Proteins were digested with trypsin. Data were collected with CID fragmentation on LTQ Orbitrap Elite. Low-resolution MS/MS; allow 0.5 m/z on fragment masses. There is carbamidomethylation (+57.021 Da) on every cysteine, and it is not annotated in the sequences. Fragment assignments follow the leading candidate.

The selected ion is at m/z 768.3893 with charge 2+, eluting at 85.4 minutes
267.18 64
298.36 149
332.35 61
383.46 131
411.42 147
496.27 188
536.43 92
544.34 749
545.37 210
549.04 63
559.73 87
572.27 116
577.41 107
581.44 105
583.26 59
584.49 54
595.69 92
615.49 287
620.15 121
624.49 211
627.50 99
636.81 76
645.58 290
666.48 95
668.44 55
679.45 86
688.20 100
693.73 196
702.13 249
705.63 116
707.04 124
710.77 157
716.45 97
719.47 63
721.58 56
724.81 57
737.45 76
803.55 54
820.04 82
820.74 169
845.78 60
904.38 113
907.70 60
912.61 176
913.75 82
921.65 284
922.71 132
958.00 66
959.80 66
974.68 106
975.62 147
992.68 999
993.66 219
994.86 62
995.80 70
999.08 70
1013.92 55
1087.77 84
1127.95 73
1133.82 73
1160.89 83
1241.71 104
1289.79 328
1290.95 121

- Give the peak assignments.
  544.34 -> y5, 615.49 -> y6, 716.45 -> y7, 912.61 -> y9, 1241.71 -> y12, 496.27 -> b4, 624.49 -> b5, 721.58 -> b6, 921.65 -> b8, 992.68 -> b9, 1160.89 -> b11, 1289.79 -> b12, 645.58 -> b12²⁺, 702.13 -> b13²⁺, 803.55 -> b7-NH3, 974.68 -> b9-H2O, 975.62 -> b9-NH3, 267.18 -> a2, 545.37 -> y5 isotope, 913.75 -> y9 isotope, 922.71 -> b8 isotope, 993.66 -> b9 isotope, 1290.95 -> b12 isotope

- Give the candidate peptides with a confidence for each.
  FFNSKPVTAPAELD - secure, 99%

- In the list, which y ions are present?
  y5, y6, y7, y9 and y12.

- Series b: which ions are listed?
  b4, b5, b6, b8, b9, b11, b12 and b13.

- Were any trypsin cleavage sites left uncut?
  Missed cleavages: none.

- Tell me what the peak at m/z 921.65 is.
  m/z 921.65, ion b8, the first 8 residues (FFNSKPVT), charge 1+.